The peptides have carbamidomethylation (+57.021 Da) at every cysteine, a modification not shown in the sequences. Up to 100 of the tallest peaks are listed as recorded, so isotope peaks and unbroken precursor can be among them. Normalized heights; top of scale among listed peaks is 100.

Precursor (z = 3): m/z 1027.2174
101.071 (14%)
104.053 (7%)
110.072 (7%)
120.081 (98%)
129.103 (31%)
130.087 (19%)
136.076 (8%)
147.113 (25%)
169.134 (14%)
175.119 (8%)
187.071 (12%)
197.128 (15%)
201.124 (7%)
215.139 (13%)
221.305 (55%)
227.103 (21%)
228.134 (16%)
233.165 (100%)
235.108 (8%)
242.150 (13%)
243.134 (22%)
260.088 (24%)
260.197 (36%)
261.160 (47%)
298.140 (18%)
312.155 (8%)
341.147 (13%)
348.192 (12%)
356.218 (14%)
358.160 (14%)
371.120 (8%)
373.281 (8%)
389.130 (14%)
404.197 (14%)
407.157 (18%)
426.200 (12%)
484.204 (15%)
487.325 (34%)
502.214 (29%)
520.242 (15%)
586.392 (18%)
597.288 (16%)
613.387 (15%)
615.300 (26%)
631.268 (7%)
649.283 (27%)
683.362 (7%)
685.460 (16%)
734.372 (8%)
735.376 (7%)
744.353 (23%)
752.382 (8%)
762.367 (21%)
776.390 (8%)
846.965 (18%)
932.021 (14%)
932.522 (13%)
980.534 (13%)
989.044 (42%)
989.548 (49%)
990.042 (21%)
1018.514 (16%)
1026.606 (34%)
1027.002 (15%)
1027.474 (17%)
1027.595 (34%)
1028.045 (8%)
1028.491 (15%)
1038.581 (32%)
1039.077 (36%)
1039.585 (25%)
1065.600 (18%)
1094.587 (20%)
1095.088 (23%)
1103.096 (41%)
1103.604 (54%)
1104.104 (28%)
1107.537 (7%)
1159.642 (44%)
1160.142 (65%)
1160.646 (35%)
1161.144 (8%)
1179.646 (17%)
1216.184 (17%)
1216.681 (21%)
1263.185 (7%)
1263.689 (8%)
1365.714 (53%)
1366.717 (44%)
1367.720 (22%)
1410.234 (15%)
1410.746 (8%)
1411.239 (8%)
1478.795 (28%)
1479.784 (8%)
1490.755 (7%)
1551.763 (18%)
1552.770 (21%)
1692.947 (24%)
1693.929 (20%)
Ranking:
1. LFSGDELLEVNGITLLGENHQDVVNILK (99%)
PTMs: none; Formula: C137H223N35O45; Precursor mass error: +2.2 ppm; Matched intensity: 74%; Cleavages seen: 20 of 27; Protein: Multiple PDZ domain protein (MPDZ, O75970); Observed mass: 3078.630 Da
Peaks accounted for:
147.113	y1
260.197	y2
373.281	y3
487.325	y4
586.392	y5
685.460	y6
1065.600	y9
1179.646	y10
1365.714	y12
683.362	y12++
1478.795	y13
1692.947	y15
846.965	y15++
932.021	y17++
989.044	y18++
1038.581	y19++
1103.096	y20++
1159.642	y21++
1216.184	y22++
1410.234	y26++
261.160	b2
348.192	b3
520.242	b5
649.283	b6
762.367	b7
129.103	y1-H2O
130.087	y1-NH3
980.534	y18-NH3++
1094.587	y20-NH3++
631.268	b6-H2O
744.353	b7-H2O
233.165	a2
734.372	a7
187.071	int. GE
197.128	int. IT-H2O
215.139	int. IT
228.134	int. NI
235.108	int. FS
243.134	int. EL
260.088	int. SGD
356.218	int. ELL
358.160	int. DEL
389.130	int. SGDE
407.157	int. FSGD
101.071	immonium Q
110.072	immonium H
120.081	immonium F
735.376	a7 iso1
932.522	y17++ iso1
989.548	y18++ iso1
990.042	y18++ iso2
1039.077	y19++ iso1
1039.585	y19++ iso2
1095.088	y20-NH3++ iso1
1103.604	y20++ iso1
1104.104	y20++ iso2
1160.142	y21++ iso1
1160.646	y21++ iso2
1161.144	y21++ iso3
1216.681	y22++ iso1
1366.717	y12 iso1
1367.720	y12 iso2
1410.746	y26++ iso1
1411.239	y26++ iso2

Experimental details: Sample organism: Homo sapiens. Conditions of this sample: material: kidney tissue; method: LC-MS/MS, Q Exactive HF. Protease for the digest: trypsin. Fragmentation mode: HCD.